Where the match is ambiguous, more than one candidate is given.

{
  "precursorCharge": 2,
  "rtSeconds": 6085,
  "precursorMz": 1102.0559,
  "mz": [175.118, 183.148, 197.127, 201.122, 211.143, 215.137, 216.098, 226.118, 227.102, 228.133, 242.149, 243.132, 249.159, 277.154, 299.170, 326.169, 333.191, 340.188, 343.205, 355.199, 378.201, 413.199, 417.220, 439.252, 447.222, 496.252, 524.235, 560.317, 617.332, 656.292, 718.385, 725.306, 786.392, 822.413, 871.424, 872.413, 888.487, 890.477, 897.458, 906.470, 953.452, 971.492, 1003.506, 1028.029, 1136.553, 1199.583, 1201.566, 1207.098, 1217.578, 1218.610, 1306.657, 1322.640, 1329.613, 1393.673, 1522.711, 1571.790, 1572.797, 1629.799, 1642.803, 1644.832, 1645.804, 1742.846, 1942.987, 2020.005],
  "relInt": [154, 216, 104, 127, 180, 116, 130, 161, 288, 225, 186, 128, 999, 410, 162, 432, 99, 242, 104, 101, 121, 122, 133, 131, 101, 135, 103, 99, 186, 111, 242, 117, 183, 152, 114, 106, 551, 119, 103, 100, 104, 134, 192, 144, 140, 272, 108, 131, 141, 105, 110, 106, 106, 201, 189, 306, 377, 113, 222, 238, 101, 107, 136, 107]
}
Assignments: [(333.191, "y2"), (496.252, "y3"), (1136.553, "y9"), (1322.640, "y10"), (1393.673, "y11"), (1522.711, "y12"), (243.132, "b2"), (340.188, "b3"), (1942.987, "y16-H2O"), (215.137, "a2")]
Peptide: LEPELVEAWNQLGEVYWK
ID confidence: 0.90
Mods: none
Molecular formula: C104H151N23O30
Monoisotopic mass: 2202.0997 Da
Explained intensity: 13%
Cleavages seen: 8 of 17
From protein: Tetratricopeptide repeat protein 5 (TTC5, Q8N0Z6)
Location: 98-115
Residues the ladder does not order: L1-E2, E4-V6, N10-V15, W17-K18

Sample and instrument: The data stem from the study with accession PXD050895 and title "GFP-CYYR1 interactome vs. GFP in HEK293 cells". The sample was prepared from Homo sapiens. Conditions of this sample: strain: HEK293; material: cell lysate; extract: GFP-Trap affinity pull-down. Enzymatic digestion was performed using trypsin. How were the spectra acquired? On Q Exactive HF-X, using HCD.